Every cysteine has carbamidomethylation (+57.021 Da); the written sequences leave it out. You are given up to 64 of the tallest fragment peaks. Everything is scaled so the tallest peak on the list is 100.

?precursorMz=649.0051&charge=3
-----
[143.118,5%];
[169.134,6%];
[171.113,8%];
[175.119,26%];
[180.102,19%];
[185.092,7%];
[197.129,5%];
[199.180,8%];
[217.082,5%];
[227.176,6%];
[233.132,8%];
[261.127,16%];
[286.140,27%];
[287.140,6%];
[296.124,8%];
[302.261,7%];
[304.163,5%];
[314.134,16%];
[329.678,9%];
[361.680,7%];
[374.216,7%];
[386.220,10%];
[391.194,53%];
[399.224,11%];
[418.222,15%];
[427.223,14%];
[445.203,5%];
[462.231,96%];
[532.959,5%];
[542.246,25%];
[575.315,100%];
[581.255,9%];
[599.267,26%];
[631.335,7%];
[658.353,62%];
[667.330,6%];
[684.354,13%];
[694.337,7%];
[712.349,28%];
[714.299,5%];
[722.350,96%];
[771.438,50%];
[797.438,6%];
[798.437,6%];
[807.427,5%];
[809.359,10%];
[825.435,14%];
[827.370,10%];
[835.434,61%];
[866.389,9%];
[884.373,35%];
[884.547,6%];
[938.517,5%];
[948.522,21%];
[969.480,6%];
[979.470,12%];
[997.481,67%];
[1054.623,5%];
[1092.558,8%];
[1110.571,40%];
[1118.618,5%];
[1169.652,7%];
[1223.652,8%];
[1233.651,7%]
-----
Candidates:
1) LGDPSELDGLLLM(+15.99)LASER [0.99]
Mods: oxidation on M13; Elemental formula: C83H141N21O30S; Theoretical neutral mass: 1943.9874 Da; Matched intensity: 84%; Source protein: 2,3-dihydro-2,3-dihydroxybenzoate dehydrogenase (mxcC, D8LFB6); Organism: Ectocarpus siliculosus; Precursor neutral mass: 1943.993 Da
Interpreted peaks: 143.118 is a2, 171.113 is b2, 175.119 is y1, 185.092 is int PS, 199.180 is int LL-CO, 217.082 is int SE, 227.176 is int LL, 233.132 is int LM(+15.99)-CO, 261.127 is int LM(+15.99), 286.140 is b3, 296.124 is int PSE-H2O, 304.163 is y2, 314.134 is int PSE, 329.678 is y6-CH4SO++, 361.680 is y6++, 386.220 is y7-CH4SO++, 391.194 is y3, 399.224 is int LDGL, 418.222 is y7++, 445.203 is y4-NH3, 462.231 is y4, 542.246 is int PSELD, 575.315 is y5, 581.255 is b6-H2O, 599.267 is b6, 658.353 is y6-CH4SO, 684.354 is a7, 694.337 is b7-H2O, 712.349 is b7, 722.350 is y6, 771.438 is y7-CH4SO, 835.434 is y7, 866.389 is b9-H2O, 948.522 is y8, 979.470 is b10-H2O, 997.481 is b10, 1054.623 is y10-CH4SO, 1092.558 is b11-H2O, 1110.571 is b11, 1118.618 is y10, 1169.652 is y11-CH4SO, 1223.652 is b12, 1233.651 is y11

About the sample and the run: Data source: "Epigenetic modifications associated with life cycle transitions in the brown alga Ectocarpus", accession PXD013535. In terms of species, the sample is from Ectocarpus siliculosus. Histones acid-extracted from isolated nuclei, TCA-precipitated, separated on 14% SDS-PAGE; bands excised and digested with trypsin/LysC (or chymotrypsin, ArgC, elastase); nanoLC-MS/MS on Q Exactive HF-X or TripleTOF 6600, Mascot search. Recorded for this sample: strain: Ec32; material: histones from isolated nuclei; extract: acid-extracted histones, SDS-PAGE gel band, protease digest. Digestion enzyme: trypsin. Mass spectrometer: Q Exactive HF-X. Fragmentation method: HCD.